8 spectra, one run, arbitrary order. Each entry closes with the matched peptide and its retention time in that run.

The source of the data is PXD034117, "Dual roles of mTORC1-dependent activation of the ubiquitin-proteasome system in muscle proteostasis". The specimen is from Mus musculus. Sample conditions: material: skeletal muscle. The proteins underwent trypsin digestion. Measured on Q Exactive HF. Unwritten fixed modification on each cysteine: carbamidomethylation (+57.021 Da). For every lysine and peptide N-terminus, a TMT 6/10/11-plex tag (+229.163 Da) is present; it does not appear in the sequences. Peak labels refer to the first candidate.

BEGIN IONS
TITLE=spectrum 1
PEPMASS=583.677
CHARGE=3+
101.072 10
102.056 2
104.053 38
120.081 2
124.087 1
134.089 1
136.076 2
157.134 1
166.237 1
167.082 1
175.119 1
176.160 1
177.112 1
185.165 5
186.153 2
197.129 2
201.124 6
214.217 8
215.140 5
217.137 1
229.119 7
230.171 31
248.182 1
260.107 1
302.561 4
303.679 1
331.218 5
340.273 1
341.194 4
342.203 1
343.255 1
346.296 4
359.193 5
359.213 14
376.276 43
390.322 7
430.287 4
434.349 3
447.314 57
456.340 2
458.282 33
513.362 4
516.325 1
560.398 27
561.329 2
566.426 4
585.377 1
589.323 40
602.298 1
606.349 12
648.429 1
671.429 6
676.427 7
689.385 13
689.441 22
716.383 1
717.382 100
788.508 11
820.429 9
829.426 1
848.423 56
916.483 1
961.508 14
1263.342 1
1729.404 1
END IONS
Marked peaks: 101.072 (immonium Q) | 102.056 (immonium E) | 104.053 (immonium M) | 201.124 (VE-CO internal) | 229.119 (VE internal) | 230.171 (intact tag) | 260.107 (MQ internal) | 331.218 (a1) | 342.203 (LVE internal) | 359.213 (b1) | 376.276 (y1) | 430.287 (a2) | 447.314 (y2) | 458.282 (b2) | 560.398 (y3) | 561.329 (a3) | 589.323 (b3) | 671.429 (y4-H2O) | 689.385 (a4) | 689.441 (y4) | 717.382 (b4) | 788.508 (y5) | 820.429 (a5) | 848.423 (b5) | 961.508 (b6)
Best candidate: EVMQMLVELAK
Reliability: near certain
Alternative assignments: none found
Recorded at 94.5 min

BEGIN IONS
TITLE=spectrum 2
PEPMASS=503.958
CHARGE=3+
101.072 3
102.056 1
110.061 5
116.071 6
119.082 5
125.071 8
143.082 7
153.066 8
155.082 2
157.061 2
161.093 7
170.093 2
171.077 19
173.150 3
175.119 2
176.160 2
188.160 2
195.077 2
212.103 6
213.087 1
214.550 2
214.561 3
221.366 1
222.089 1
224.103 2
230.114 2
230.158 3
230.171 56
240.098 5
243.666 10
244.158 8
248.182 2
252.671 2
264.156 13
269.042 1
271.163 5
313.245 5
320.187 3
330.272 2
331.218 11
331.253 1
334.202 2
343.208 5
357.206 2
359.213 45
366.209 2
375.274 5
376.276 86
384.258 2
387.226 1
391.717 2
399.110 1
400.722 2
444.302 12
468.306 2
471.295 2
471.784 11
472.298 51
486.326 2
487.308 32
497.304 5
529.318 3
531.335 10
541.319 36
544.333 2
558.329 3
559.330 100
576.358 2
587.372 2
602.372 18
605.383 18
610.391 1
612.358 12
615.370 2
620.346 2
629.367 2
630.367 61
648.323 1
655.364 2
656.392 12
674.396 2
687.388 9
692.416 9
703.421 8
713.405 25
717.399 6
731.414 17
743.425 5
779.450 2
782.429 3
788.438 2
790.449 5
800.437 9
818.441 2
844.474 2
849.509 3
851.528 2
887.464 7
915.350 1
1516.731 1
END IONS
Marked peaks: 101.072 (immonium Q) | 102.056 (immonium E) | 212.103 (TQ-H2O internal) | 230.114 (TQ internal) | 230.171 (intact tag) | 244.158 (y2-NH3²⁺) | 252.671 (y2²⁺) | 331.218 (a1) | 359.213 (b1) | 376.276 (y1) | 444.302 (a2) | 472.298 (b2) | 486.326 (y2-H2O) | 487.308 (y2-NH3) | 531.335 (a3) | 541.319 (b3-H2O) | 559.330 (b3) | 587.372 (y3-H2O) | 602.372 (a4) | 605.383 (y3) | 612.358 (b4-H2O) | 630.367 (b4) | 692.416 (y4) | 703.421 (a5) | 713.405 (b5-H2O) | 731.414 (b5) | 779.450 (y5) | 790.449 (a6) | 800.437 (b6-H2O) | 818.441 (b6) | 887.464 (b7-H2O)
Best candidate: ELSATSSTQK
Reliability: near certain
Alternative assignments: none found
Recorded at 30.5 min

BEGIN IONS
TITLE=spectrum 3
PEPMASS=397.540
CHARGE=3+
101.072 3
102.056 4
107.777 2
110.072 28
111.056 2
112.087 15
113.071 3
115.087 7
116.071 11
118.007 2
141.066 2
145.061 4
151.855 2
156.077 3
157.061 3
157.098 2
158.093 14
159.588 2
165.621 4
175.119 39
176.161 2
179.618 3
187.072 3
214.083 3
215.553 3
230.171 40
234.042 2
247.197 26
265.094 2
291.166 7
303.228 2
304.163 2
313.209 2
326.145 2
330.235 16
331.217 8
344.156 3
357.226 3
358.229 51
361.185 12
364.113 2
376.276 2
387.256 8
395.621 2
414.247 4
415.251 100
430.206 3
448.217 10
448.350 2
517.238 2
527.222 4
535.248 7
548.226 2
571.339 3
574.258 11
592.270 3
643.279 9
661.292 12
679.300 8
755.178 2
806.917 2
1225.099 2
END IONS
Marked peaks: 101.072 (immonium Q) | 102.056 (immonium E) | 112.087 (immonium R-NH3) | 145.061 (SG internal) | 158.093 (y1-NH3) | 175.119 (y1) | 187.072 (GE internal) | 230.171 (intact tag) | 304.163 (y2) | 330.235 (a1) | 344.156 (y3-NH3) | 358.229 (b1) | 361.185 (y3) | 387.256 (a2) | 415.251 (b2) | 430.206 (y4-H2O) | 448.217 (y4) | 517.238 (y5-H2O) | 535.248 (y5) | 574.258 (y6-H2O) | 592.270 (y6) | 661.292 (y7-H2O) | 679.300 (y7)
Best candidate: QGPSGSSGER
Reliability: near certain
Alternative assignments: none found
Recorded at 9.7 min

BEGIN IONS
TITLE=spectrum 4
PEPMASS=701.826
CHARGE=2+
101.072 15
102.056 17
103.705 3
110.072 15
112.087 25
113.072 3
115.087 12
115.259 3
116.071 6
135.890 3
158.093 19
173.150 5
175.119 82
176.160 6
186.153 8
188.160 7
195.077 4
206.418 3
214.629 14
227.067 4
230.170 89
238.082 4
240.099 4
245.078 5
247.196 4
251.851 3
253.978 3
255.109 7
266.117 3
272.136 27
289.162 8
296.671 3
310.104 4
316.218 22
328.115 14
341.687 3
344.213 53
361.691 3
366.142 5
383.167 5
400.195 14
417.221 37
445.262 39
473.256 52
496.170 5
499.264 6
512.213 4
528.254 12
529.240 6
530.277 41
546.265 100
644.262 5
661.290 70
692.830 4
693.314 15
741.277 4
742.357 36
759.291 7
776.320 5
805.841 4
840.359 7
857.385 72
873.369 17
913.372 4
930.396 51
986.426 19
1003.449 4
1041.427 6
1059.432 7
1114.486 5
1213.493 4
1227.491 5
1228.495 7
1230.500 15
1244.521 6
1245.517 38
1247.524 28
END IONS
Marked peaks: 101.072 (immonium Q) | 102.056 (immonium E) | 112.087 (immonium R-NH3) | 158.093 (y1-NH3) | 175.119 (y1) | 227.067 (DE-H2O internal) | 230.170 (intact tag) | 245.078 (DE internal) | 272.136 (y2-NH3) | 289.162 (y2) | 316.218 (a1) | 328.115 (PDD internal) | 344.213 (b1) | 400.195 (y3-NH3) | 417.221 (y3) | 445.262 (a2) | 473.256 (b2) | 528.254 (y4-H2O) | 529.240 (y4-NH3) | 530.277 (b3) | 546.265 (y4) | 644.262 (y5-NH3) | 661.290 (y5) | 693.314 (precursor-NH3²⁺) | 742.357 (b5) | 759.291 (y6-NH3) | 776.320 (y6) | 840.359 (b6-NH3) | 857.385 (b6) | 873.369 (y7) | 913.372 (y8-NH3) | 930.396 (y8) | 986.426 (b7) | 1041.427 (y9-H2O) | 1059.432 (y9) | 1114.486 (b8)
Best candidate: NEGPDDEQNR
Reliability: near certain
Alternative assignments: none found
Recorded at 14.6 min

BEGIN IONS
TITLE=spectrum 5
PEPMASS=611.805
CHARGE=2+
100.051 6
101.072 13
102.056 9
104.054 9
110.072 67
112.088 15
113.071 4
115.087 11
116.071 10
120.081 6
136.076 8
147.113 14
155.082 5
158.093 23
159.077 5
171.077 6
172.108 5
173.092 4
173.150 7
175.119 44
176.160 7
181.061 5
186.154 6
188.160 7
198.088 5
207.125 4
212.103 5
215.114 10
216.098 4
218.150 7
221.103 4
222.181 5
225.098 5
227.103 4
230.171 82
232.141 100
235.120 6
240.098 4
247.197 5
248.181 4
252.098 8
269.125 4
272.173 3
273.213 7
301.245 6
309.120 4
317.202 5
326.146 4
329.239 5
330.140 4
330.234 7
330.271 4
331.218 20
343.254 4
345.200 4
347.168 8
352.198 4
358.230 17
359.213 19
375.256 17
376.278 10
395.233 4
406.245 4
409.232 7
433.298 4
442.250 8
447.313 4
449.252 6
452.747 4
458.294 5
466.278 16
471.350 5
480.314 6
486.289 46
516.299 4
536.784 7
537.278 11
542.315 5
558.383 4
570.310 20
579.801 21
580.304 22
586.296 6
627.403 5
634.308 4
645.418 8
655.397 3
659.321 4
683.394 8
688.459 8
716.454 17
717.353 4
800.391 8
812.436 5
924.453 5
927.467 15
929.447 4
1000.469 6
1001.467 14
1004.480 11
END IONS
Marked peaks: 101.072 (immonium Q) | 102.056 (immonium E) | 104.054 (immonium M) | 112.088 (immonium R-NH3) | 158.093 (y1-NH3) | 175.119 (y1) | 215.114 (y2-NH3) | 230.171 (intact tag) | 232.141 (y2) | 330.140 (y3-NH3) | 331.218 (a1) | 347.168 (y3) | 359.213 (b1) | 442.250 (b2-CH4SO) | 570.310 (b3-CH4SO) | 579.801 (precursor-CH4SO²⁺) | 580.304 (precursor-CH4SO²⁺ isotope) | 634.308 (b3) | 683.394 (b4-CH4SO) | 717.353 (y6) | 800.391 (y7-CH4SO) | 812.436 (b5-CH4SO) | 927.467 (b6-CH4SO)
Best candidate: EM(ox)QLEDGR
Reliability: near certain
Alternative assignments: none found
Recorded at 22.0 min

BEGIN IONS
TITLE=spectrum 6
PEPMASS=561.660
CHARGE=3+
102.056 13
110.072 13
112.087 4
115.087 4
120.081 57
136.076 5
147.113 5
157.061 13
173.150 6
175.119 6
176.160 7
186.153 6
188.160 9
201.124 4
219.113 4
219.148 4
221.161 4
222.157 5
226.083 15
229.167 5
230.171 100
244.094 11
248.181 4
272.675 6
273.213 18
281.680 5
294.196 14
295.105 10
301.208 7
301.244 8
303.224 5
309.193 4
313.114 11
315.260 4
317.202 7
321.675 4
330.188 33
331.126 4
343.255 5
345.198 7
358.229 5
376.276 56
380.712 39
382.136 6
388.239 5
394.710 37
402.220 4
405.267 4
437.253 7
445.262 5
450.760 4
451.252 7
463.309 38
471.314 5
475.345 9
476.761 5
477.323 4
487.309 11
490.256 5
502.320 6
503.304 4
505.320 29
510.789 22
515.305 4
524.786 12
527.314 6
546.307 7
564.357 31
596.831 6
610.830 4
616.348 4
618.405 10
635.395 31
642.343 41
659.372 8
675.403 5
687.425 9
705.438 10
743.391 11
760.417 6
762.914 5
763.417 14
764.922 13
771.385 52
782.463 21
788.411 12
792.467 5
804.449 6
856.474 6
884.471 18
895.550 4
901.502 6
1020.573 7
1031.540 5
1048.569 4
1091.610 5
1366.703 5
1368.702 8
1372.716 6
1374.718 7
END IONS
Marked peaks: 102.056 (immonium E) | 112.087 (immonium R-NH3) | 120.081 (immonium F) | 219.113 (FA internal) | 230.171 (intact tag) | 272.675 (b3²⁺) | 273.213 (a1) | 301.208 (b1) | 309.193 (y4-H2O²⁺) | 321.675 (b4-NH3²⁺) | 330.188 (b4²⁺) | 376.276 (y1) | 388.239 (b2) | 394.710 (b5²⁺) | 451.252 (b6²⁺) | 463.309 (y2) | 524.786 (b7²⁺) | 527.314 (b3-NH3) | 564.357 (y3) | 610.830 (b9²⁺) | 635.395 (y4) | 642.343 (b4-NH3) | 659.372 (b4) | 760.417 (a5) | 771.385 (b5-NH3) | 782.463 (y5) | 788.411 (b5) | 884.471 (b6-NH3) | 895.550 (y6) | 901.502 (b6) | 1020.573 (a7) | 1031.540 (b7-NH3) | 1048.569 (b7)
Best candidate: ASRDEIFATSK
Reliability: very likely
Alternative assignments: none found
Recorded at 33.2 min

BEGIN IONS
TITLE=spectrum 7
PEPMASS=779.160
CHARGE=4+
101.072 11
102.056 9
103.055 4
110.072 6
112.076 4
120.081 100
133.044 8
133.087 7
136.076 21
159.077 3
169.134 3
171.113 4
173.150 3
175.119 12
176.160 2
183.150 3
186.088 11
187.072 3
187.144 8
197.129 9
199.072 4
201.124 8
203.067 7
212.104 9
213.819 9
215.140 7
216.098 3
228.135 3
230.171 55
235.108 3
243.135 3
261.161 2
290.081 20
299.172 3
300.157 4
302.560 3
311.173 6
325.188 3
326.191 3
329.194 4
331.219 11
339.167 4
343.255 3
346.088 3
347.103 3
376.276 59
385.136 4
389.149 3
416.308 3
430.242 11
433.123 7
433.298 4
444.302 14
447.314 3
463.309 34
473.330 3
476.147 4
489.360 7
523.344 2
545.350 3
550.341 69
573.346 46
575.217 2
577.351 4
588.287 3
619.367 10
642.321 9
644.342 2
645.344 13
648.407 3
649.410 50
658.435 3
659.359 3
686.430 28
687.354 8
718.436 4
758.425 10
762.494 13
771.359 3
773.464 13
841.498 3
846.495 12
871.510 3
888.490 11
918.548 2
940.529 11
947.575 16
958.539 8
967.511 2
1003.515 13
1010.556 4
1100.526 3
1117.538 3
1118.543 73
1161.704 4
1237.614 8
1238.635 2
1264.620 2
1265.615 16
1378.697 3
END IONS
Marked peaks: 101.072 (immonium Q) | 102.056 (immonium E) | 120.081 (immonium F) | 133.044 (immonium C(cam)) | 159.077 (GE-CO internal) | 171.113 (LG internal) | 186.088 (GQ internal) | 187.072 (GE internal) | 187.144 (TL-CO internal) | 197.129 (TL-H2O internal) | 201.124 (LS internal) | 203.067 (SD internal) | 215.140 (TL internal) | 230.171 (intact tag) | 243.135 (IE internal) | 261.161 (FL internal) | 290.081 (EC internal) | 299.172 (LGQ internal) | 300.157 (LGE internal) | 331.219 (b1) | 346.088 (DDD internal) | 347.103 (GEC internal) | 376.276 (y1) | 389.149 (CEV internal) | 416.308 (a2) | 433.123 (SDDD internal) | 444.302 (b2) | 463.309 (y2) | 476.147 (GECE internal) | 545.350 (a3) | 550.341 (y3) | 573.346 (b3) | 649.410 (y4) | 658.435 (a4) | 686.430 (b4) | 762.494 (y5) | 773.464 (b5) | 888.490 (b6) | 947.575 (y7) | 1003.515 (b7) | 1100.526 (b8-H2O) | 1118.543 (b8) | 1161.704 (y9) | 1237.614 (a9) | 1265.615 (b9) | 1378.697 (b10)
Best candidate: TIELSDDDFLGECEVTLGQIVSSK
Reliability: near certain
Alternative assignments: none found
Probable second peptide in the scan: FLEVQYLTGGLIEPDTPGR (3+), giving 175.119 (y1) | 329.194 (y3) | 430.242 (y4) | 619.367 (b3) | 642.321 (y6) | 718.436 (b4) | 771.359 (y7) | 846.495 (b5)
Recorded at 90.9 min

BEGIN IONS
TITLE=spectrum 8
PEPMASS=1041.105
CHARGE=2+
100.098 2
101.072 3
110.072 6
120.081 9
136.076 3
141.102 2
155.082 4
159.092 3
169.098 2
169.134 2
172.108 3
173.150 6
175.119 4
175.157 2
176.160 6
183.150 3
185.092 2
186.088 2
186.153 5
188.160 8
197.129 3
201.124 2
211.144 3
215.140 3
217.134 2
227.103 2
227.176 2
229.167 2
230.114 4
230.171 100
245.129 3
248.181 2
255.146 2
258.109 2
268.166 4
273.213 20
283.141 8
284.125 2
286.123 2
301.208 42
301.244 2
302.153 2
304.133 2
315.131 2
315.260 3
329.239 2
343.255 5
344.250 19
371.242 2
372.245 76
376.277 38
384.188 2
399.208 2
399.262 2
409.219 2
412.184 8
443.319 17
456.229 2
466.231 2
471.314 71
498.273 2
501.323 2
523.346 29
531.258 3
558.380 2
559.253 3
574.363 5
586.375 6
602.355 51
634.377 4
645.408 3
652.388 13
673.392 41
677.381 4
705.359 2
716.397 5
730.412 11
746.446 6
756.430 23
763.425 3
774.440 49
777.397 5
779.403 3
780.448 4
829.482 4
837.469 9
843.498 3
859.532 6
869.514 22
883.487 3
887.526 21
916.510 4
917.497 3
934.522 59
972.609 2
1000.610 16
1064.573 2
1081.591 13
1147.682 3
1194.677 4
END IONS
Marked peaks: 101.072 (immonium Q) | 120.081 (immonium F) | 155.082 (PG internal) | 186.088 (GQ internal) | 197.129 (TL-H2O internal) | 215.140 (TL internal) | 217.134 (FP-CO internal) | 227.176 (LL internal) | 230.114 (QE-CO internal) | 230.171 (intact tag) | 245.129 (FP internal) | 258.109 (QE internal) | 273.213 (a1) | 283.141 (PGQ internal) | 286.123 (MAT-H2O internal) | 301.208 (b1) | 302.153 (AVM internal) | 304.133 (MAT internal) | 315.131 (GQE internal) | 344.250 (a2) | 372.245 (b2) | 376.277 (y1) | 399.262 (ATLL internal) | 412.184 (PGQE internal) | 443.319 (a3) | 471.314 (b3) | 523.346 (y2) | 559.253 (PGQEF internal) | 574.363 (a4) | 602.355 (b4) | 634.377 (y3-H2O) | 652.388 (y3) | 673.392 (b5) | 746.446 (a6) | 756.430 (b6-H2O) | 763.425 (y4-NH3) | 774.440 (b6) | 780.448 (y4) | 837.469 (y5) | 859.532 (a7) | 869.514 (b7-H2O) | 887.526 (b7) | 916.510 (y6-H2O) | 917.497 (y6-NH3) | 934.522 (y6) | 972.609 (a8) | 1000.610 (b8) | 1064.573 (y7-NH3) | 1081.591 (y7) | 1147.682 (b9) | 1194.677 (y8)
Best candidate: AAVMATLLFPGQEFK
Reliability: near certain
Alternative assignments: none found
Recorded at 90.5 min